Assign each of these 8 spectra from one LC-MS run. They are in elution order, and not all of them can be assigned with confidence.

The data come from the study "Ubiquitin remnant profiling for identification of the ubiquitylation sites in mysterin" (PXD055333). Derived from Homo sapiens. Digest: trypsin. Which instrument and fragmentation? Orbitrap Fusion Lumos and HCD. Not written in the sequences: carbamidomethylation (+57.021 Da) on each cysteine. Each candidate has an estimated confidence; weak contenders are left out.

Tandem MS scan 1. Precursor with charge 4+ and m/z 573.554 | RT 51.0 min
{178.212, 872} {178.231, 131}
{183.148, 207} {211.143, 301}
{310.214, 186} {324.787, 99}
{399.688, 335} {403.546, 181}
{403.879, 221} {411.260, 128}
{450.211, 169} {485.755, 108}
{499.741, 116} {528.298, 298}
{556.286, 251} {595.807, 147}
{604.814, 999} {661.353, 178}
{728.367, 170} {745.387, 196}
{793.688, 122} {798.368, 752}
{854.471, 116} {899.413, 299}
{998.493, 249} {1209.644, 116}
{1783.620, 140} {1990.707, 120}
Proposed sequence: TKGPDAASK[GG]LPLVTPHTQCR
Conf.: uncertain
Alternatives: TK[GG]GPDAASKLPLVTPHTQCR (outside chance)
From protein: 26S proteasome regulatory subunit 4 (PSMC1, P62191)
Peak identities (top candidate):
{178.212, 872} [unknown] {178.231, 131} [unknown]
{183.148, 207} [int. LP-CO] {211.143, 301} [int. LP]
{310.214, 186} [int. PLV] {324.787, 99} [unknown]
{399.688, 335} [y6²⁺] {403.546, 181} [y10³⁺]
{403.879, 221} [y10³⁺ 13C] {411.260, 128} [int. PLVT]
{450.211, 169} [y7²⁺] {485.755, 108} [b9²⁺]
{499.741, 116} [y8²⁺] {528.298, 298} [unknown]
{556.286, 251} [y9²⁺] {595.807, 147} [y10-H2O²⁺]
{604.814, 999} [y10²⁺] {661.353, 178} [y11²⁺]
{728.367, 170} [b8] {745.387, 196} [unknown]
{793.688, 122} [unknown] {798.368, 752} [y6]
{854.471, 116} [unknown] {899.413, 299} [y7]
{998.493, 249} [y8] {1209.644, 116} [unknown]
{1783.620, 140} [unknown] {1990.707, 120} [unknown]

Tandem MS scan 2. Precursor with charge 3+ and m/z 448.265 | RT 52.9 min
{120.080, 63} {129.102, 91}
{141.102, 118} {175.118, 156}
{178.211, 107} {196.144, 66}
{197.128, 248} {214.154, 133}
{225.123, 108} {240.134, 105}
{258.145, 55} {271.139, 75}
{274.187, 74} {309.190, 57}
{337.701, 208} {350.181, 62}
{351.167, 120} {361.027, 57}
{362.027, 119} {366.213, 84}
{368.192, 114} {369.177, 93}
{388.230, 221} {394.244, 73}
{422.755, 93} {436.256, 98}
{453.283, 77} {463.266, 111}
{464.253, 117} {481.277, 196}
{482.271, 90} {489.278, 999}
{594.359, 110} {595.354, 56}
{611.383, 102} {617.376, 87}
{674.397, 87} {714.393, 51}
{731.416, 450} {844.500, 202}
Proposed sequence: QLGSILK[GG]TNVR
Conf.: secure
Cleavages seen: 6 of 10
From protein: Exportin-1 (XPO1, O14980)
Order not shown by the fragments: Q1-I5
Peak identities:
{120.080, 63} [unknown] {129.102, 91} [unknown]
{141.102, 118} [unknown] {175.118, 156} [y1]
{178.211, 107} [unknown] {196.144, 66} [unknown]
{197.128, 248} [unknown] {214.154, 133} [a2]
{225.123, 108} [b2-NH3] {240.134, 105} [int. LGS-H2O]
{258.145, 55} [int. LGS] {271.139, 75} [unknown]
{274.187, 74} [y2] {309.190, 57} [unknown]
{337.701, 208} [unknown] {350.181, 62} [unknown]
{351.167, 120} [unknown] {361.027, 57} [unknown]
{362.027, 119} [unknown] {366.213, 84} [y5²⁺]
{368.192, 114} [b4-H2O] {369.177, 93} [b4-NH3]
{388.230, 221} [y3] {394.244, 73} [unknown]
{422.755, 93} [y6²⁺] {436.256, 98} [unknown]
{453.283, 77} [unknown] {463.266, 111} [unknown]
{464.253, 117} [unknown] {481.277, 196} [b5-H2O]
{482.271, 90} [unknown] {489.278, 999} [y4]
{594.359, 110} [b6-H2O] {595.354, 56} [unknown]
{611.383, 102} [unknown] {617.376, 87} [unknown]
{674.397, 87} [unknown] {714.393, 51} [y5-NH3]
{731.416, 450} [y5] {844.500, 202} [y6]

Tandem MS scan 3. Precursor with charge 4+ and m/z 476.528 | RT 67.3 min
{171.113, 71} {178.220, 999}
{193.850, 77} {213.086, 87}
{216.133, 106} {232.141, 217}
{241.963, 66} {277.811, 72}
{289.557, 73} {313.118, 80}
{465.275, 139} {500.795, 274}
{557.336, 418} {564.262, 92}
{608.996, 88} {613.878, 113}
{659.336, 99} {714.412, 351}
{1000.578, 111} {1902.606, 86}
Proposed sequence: GIETYLIIASKPEVK[GG]K
Conf.: probable
Cleavages seen: 7 of 15
From protein: Adenylate cyclase type 3 (ADCY3, O60266)
Order not shown by the fragments: G1-I2, E3-Y5, S10-K11, P12-K16
Peak identities:
{171.113, 71} [b2] {178.220, 999} [unknown]
{193.850, 77} [unknown] {213.086, 87} [unknown]
{216.133, 106} [int. SK] {232.141, 217} [unknown]
{241.963, 66} [unknown] {277.811, 72} [unknown]
{289.557, 73} [unknown] {313.118, 80} [unknown]
{465.275, 139} [y7²⁺] {500.795, 274} [y8²⁺]
{557.336, 418} [y9²⁺] {564.262, 92} [b5]
{608.996, 88} [unknown] {613.878, 113} [y10²⁺]
{659.336, 99} [b6-H2O] {714.412, 351} [y5]
{1000.578, 111} [y8] {1902.606, 86} [unknown]

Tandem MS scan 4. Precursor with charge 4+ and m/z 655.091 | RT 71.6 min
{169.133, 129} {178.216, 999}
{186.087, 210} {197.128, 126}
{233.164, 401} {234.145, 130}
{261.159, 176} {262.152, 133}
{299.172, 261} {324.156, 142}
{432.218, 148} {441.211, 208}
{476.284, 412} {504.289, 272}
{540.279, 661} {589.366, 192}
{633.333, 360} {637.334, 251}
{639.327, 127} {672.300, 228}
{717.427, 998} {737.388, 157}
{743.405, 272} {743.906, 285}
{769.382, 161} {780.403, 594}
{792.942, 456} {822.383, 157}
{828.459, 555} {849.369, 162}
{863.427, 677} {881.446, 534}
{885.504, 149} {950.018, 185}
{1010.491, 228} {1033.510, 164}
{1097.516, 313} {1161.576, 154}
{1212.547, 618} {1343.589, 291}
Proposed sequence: FLNDTEELAVARPEDTVGALK[GG]SK
Conf.: probable
Cleavages seen: 9 of 22
From protein: Transmembrane and ubiquitin-like domain-containing protein 2 (TMUB2, Q71RG4)
Order not shown by the fragments: F1-L2, N3-E7, A11-V17, G18-A19, S22-K23
Peak identities:
{169.133, 129} [unknown] {178.216, 999} [unknown]
{186.087, 210} [unknown] {197.128, 126} [y4³⁺]
{233.164, 401} [a2] {234.145, 130} [y2]
{261.159, 176} [b2] {262.152, 133} [unknown]
{299.172, 261} [unknown] {324.156, 142} [unknown]
{432.218, 148} [unknown] {441.211, 208} [unknown]
{476.284, 412} [y3] {504.289, 272} [unknown]
{540.279, 661} [unknown] {589.366, 192} [y4]
{633.333, 360} [unknown] {637.334, 251} [unknown]
{639.327, 127} [unknown] {672.300, 228} [unknown]
{717.427, 998} [y6] {737.388, 157} [unknown]
{743.405, 272} [y13²⁺] {743.906, 285} [y13²⁺ 13C]
{769.382, 161} [unknown] {780.403, 594} [unknown]
{792.942, 456} [y14²⁺] {822.383, 157} [unknown]
{828.459, 555} [y15²⁺] {849.369, 162} [b7]
{863.427, 677} [unknown] {881.446, 534} [unknown]
{885.504, 149} [unknown] {950.018, 185} [unknown]
{1010.491, 228} [unknown] {1033.510, 164} [unknown]
{1097.516, 313} [unknown] {1161.576, 154} [unknown]
{1212.547, 618} [unknown] {1343.589, 291} [unknown]

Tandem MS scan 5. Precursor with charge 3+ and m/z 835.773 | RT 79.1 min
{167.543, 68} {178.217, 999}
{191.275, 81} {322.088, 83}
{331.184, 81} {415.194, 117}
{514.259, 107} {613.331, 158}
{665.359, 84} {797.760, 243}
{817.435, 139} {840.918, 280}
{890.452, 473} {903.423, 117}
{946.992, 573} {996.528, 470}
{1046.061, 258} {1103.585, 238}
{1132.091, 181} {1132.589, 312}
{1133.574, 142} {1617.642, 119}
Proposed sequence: K[GG]GDVVIVLTGWRPGSGFTNTMR
Conf.: probable
Cleavages seen: 7 of 21
From protein: Pyruvate kinase PKM (PKM, P14618)
Order not shown by the fragments: L8-R22
Peak identities:
{167.543, 68} [unknown] {178.217, 999} [unknown]
{191.275, 81} [unknown] {322.088, 83} [unknown]
{331.184, 81} [unknown] {415.194, 117} [b3]
{514.259, 107} [b4] {613.331, 158} [b5]
{665.359, 84} [unknown] {797.760, 243} [unknown]
{817.435, 139} [unknown] {840.918, 280} [y15²⁺]
{890.452, 473} [y16²⁺] {903.423, 117} [unknown]
{946.992, 573} [y17²⁺] {996.528, 470} [y18²⁺]
{1046.061, 258} [y19²⁺] {1103.585, 238} [y20²⁺]
{1132.091, 181} [y21²⁺] {1132.589, 312} [y21²⁺ 13C]
{1133.574, 142} [unknown] {1617.642, 119} [unknown]

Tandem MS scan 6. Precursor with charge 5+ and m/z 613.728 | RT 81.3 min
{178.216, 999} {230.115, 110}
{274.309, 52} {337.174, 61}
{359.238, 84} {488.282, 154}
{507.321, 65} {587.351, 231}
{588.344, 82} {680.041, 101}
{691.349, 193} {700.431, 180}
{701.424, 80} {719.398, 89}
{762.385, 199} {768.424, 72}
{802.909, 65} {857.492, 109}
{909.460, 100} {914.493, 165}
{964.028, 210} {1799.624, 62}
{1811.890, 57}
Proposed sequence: KTCTTVAFTQVNSEDKGALAK[GG]LVEAIR
Conf.: uncertain
Alternatives: KTCTTVAFTQVNSEDK[GG]GALAKLVEAIR (outside chance)
From protein: Large ribosomal subunit protein eL8 (RPL7A, P62424)
Peak identities (top candidate):
{178.216, 999} [unknown] {230.115, 110} [int. TQ]
{274.309, 52} [unknown] {337.174, 61} [b6-H2O²⁺]
{359.238, 84} [y3] {488.282, 154} [y4]
{507.321, 65} [unknown] {587.351, 231} [y5]
{588.344, 82} [unknown] {680.041, 101} [unknown]
{691.349, 193} [b6] {700.431, 180} [y6]
{701.424, 80} [unknown] {719.398, 89} [y19³⁺]
{762.385, 199} [b7] {768.424, 72} [y20³⁺]
{802.909, 65} [unknown] {857.492, 109} [y15²⁺]
{909.460, 100} [b8] {914.493, 165} [y16²⁺]
{964.028, 210} [y17²⁺] {1799.624, 62} [unknown]
{1811.890, 57} [unknown]

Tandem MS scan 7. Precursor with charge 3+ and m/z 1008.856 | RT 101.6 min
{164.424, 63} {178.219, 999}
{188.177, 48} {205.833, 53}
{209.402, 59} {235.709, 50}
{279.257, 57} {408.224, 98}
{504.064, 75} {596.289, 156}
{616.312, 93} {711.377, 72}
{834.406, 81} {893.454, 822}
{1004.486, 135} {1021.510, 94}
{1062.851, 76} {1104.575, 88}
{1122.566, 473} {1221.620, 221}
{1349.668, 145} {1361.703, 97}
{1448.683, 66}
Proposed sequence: EMLK[GG]LLDFGSLSNLQVTQPTVGMNFK
Conf.: probable
Cleavages seen: 10 of 25
From protein: Small ribosomal subunit protein eS17 (RPS17, P08708)
Order not shown by the fragments: E1-K4, L5-F8, G9-L11, S12-L14, P19-V21, G22-M23, N24-K26
Peak identities:
{164.424, 63} [unknown] {178.219, 999} [unknown]
{188.177, 48} [unknown] {205.833, 53} [unknown]
{209.402, 59} [unknown] {235.709, 50} [unknown]
{279.257, 57} [unknown] {408.224, 98} [y3]
{504.064, 75} [unknown] {596.289, 156} [y5]
{616.312, 93} [b4] {711.377, 72} [b5-H2O]
{834.406, 81} [unknown] {893.454, 822} [y8]
{1004.486, 135} [y9-NH3] {1021.510, 94} [y9]
{1062.851, 76} [unknown] {1104.575, 88} [b8]
{1122.566, 473} [y10] {1221.620, 221} [y11]
{1349.668, 145} [y12] {1361.703, 97} [b11]
{1448.683, 66} [unknown]

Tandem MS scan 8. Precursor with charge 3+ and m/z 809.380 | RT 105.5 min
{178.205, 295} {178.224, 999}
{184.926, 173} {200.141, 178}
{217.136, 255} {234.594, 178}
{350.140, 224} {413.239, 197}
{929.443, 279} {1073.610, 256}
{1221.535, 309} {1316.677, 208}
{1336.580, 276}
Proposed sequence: MLDLLEDFLDYEGYK[GG]YER
Conf.: uncertain
Peak identities:
{178.205, 295} [unknown] {178.224, 999} [unknown]
{184.926, 173} [unknown] {200.141, 178} [unknown]
{217.136, 255} [a2] {234.594, 178} [unknown]
{350.140, 224} [unknown] {413.239, 197} [unknown]
{929.443, 279} [y6] {1073.610, 256} [unknown]
{1221.535, 309} [y8] {1316.677, 208} [unknown]
{1336.580, 276} [y9]